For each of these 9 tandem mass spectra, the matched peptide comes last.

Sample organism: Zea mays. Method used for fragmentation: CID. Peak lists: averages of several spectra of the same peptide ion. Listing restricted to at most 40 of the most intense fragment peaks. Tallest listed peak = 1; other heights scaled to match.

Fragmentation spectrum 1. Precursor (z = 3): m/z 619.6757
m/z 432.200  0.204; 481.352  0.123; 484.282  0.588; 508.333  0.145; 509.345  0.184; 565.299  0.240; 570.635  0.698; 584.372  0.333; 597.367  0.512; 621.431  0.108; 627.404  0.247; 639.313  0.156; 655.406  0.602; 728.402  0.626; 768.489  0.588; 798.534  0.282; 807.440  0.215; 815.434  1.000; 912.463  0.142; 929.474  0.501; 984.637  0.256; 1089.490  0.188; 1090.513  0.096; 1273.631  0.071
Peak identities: y_4 at 484.28 | y_5 at 597.37 | y_6 at 728.40 | y_7 at 815.43 | y_8 at 929.47 | y_9 at 1089.49 | y_11 at 1273.63 | b_5 at 584.37 | b_6 at 655.41 | b_7 at 768.49 | internal-PLLLAL at 621.43
Candidates:
#1 FPLLLALC(+57.02)NSMISLHK	0.99

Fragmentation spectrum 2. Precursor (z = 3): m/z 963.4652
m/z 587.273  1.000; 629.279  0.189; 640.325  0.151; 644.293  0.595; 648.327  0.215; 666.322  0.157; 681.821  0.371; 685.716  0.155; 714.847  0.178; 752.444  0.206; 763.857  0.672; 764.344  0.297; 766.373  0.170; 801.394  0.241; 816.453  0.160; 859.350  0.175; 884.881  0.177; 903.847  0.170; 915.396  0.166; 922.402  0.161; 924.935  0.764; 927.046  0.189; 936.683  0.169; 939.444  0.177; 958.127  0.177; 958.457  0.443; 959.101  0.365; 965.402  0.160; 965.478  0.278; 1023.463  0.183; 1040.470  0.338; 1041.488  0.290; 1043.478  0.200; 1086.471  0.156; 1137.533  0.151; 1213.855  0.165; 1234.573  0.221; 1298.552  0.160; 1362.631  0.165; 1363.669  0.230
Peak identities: y_11++ at 587.27 | y_12++ at 644.29 | y_15++ at 763.86 | y_19++ at 924.94 | b_9 at 939.44 | b_10 at 1040.47 | b_11 at 1137.53 | b_12 at 1234.57 | b_14 at 1362.63 | b_9-NH3 at 922.40 | b_10-NH3 at 1023.46 | b_10 iso1 at 1041.49
Candidates:
#1 EGTPNALQQTPPGAPAANPPQQGGDFEAK	0.90

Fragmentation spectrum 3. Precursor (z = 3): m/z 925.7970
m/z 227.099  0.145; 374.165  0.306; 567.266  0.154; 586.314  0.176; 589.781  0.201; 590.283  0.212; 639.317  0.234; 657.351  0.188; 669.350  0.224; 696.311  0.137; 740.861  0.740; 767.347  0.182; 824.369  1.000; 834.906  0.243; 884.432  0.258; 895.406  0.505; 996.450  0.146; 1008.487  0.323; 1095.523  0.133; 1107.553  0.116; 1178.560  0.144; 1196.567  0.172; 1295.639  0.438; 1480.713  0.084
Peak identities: y_5 at 567.27 | y_6 at 696.31 | y_7 at 767.35 | y_8 at 824.37 | y_9 at 895.41 | y_10 at 1008.49 | y_11 at 1107.55 | y_14 at 1480.71 | y_14++ at 740.86 | b_6 at 669.35 | b_9 at 996.45 | b_10 at 1095.52 | b_11 at 1196.57 | b_12 at 1295.64 | b_11-H2O at 1178.56 | internal-PE at 227.10 | internal-PEF at 374.17 | internal-PEFVL at 586.31 | internal-PEFVLA at 657.35
Candidates:
#1 FPPVDLPDDVTVPEFVLAGAEAYADK	0.90

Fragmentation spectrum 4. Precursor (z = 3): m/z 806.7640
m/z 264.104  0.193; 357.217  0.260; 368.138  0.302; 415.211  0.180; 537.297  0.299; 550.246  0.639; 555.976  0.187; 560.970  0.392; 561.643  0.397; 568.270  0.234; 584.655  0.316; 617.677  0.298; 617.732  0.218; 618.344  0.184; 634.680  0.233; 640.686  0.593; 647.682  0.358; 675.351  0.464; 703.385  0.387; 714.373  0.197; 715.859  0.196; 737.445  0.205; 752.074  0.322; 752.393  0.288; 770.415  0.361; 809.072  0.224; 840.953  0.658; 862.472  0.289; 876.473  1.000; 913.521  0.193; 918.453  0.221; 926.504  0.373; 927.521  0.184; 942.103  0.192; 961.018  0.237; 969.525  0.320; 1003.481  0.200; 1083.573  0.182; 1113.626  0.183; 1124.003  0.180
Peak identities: y_3 at 368.14 | y_5 at 568.27 | b_12 at 1113.63 | b_19++ at 840.95 | b_20++ at 876.47 | b_22++ at 969.53 | b_24++ at 1083.57 | y_5-H2O at 550.25 | b_8-H2O at 703.39 | internal-VSLD at 415.21
Candidates:
#1 GHALGVVSLAAHPAGSLAAAVSLDSF	0.90

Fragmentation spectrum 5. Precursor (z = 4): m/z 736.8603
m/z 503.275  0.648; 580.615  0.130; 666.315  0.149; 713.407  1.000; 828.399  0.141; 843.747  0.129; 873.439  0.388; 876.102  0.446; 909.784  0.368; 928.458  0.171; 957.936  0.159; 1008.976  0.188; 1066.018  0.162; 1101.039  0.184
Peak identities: y_5 at 503.28 | y_7 at 713.41 | y_8 at 873.44 | y_18++ at 1008.98 | y_20++ at 1101.04 | y_23+++ at 843.75 | y_24+++ at 876.10 | y_25+++ at 909.78
Candidates:
#1 GC(+57.02)TPSQLALAWVHHQGNDVC(+57.02)PIPGTTK	0.90

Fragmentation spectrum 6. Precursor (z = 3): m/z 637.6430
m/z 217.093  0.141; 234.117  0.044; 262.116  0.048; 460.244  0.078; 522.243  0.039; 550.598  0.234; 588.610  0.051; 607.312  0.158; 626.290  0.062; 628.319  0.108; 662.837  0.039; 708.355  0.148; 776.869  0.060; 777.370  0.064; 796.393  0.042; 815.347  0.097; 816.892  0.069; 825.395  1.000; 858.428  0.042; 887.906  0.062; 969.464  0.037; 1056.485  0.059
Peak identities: y_4 at 460.24 | y_5 at 607.31 | y_6 at 708.36 | y_8 at 969.46 | y_13++ at 776.87 | y_14++ at 825.40 | y_14+++ at 550.60 | y_15+++ at 588.61 | b_2 at 262.12 | b_9 at 1056.49 | y_14-NH3++ at 816.89 | a_2 at 234.12 | y_13++ iso1 at 777.37
Candidates:
#1 FNPNDRPTNFTFGVER	0.90

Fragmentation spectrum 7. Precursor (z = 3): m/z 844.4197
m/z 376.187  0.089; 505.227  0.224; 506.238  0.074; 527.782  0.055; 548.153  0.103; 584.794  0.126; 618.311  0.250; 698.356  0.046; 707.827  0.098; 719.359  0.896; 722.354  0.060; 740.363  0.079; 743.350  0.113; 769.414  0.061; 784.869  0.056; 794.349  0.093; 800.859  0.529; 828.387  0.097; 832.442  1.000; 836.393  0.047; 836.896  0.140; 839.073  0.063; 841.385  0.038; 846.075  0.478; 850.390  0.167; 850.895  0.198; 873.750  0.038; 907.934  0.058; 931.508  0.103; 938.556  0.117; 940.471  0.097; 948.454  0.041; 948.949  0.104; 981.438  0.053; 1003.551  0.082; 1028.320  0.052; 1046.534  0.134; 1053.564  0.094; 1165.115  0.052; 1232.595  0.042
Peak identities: y_3 at 376.19 | y_4 at 505.23 | y_5 at 618.31 | y_6 at 719.36 | y_7 at 832.44 | y_8 at 931.51 | y_9 at 1046.53 | y_11 at 1232.60 | b_6 at 740.36 | b_8 at 940.47 | b_9 at 1053.56 | b_10++ at 584.79 | b_12++ at 707.83 | b_13++ at 743.35 | b_14++ at 800.86 | b_15++ at 850.39 | b_6-H2O at 722.35 | b_15-H2O++ at 841.39 | b_17-H2O++ at 948.45 | b_17-NH3++ at 948.95 | y_4 iso1 at 506.24 | b_15++ iso1 at 850.90
Candidates:
#1 FNDIIHSIIDMDADVITIENSR	0.99

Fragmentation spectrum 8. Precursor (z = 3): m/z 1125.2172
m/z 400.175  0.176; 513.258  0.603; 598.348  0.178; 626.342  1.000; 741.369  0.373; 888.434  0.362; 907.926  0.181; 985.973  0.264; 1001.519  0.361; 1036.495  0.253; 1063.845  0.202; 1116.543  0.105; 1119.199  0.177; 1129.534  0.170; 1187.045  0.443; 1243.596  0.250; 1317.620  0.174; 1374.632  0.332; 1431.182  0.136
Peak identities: y_16++ at 907.93 | y_18++ at 985.97 | y_19++ at 1036.50 | y_20++ at 1129.53 | y_21++ at 1187.05 | y_22++ at 1243.60 | y_24++ at 1374.63 | y_25++ at 1431.18 | b_4 at 400.18 | b_5 at 513.26 | b_6 at 626.34 | b_7 at 741.37 | b_8 at 888.43 | b_9 at 1001.52 | b_10 at 1116.54 | a_6 at 598.35 | parent-H2O+++ at 1119.20
Candidates:
#1 GQVDLIDFIDWTGVEC(+57.02)LNQDSSHSIVNALK	0.90

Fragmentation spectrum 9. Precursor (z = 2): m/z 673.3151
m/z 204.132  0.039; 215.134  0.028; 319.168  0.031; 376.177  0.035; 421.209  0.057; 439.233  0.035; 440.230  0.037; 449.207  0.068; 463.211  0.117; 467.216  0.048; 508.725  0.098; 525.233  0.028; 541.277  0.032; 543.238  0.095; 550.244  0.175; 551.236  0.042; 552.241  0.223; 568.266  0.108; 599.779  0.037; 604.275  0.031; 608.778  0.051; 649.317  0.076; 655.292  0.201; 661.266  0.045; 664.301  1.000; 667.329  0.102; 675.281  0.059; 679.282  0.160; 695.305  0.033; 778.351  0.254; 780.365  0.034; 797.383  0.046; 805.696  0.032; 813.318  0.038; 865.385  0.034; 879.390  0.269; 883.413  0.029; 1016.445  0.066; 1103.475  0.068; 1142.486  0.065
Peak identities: y_2 at 204.13 | y_3 at 319.17 | y_4 at 376.18 | y_5 at 463.21 | y_6 at 550.24 | y_7 at 679.28 | y_8 at 778.35 | y_9 at 879.39 | y_10 at 1016.45 | y_10++ at 508.73 | y_11 at 1103.48 | y_11++ at 552.24 | y_12++ at 608.78 | b_4 at 467.22 | b_5 at 568.27 | b_6 at 667.33 | b_8 at 883.41 | b_11 at 1142.49 | y_7-H2O at 661.27 | y_11-H2O++ at 543.24 | y_12-H2O++ at 599.78 | b_4-H2O at 449.21 | b_6-H2O at 649.32 | b_8-H2O at 865.39 | a_2 at 215.13 | parent-H2O++ at 664.30
Candidates:
#1 ELSHTVESSGDGK	0.99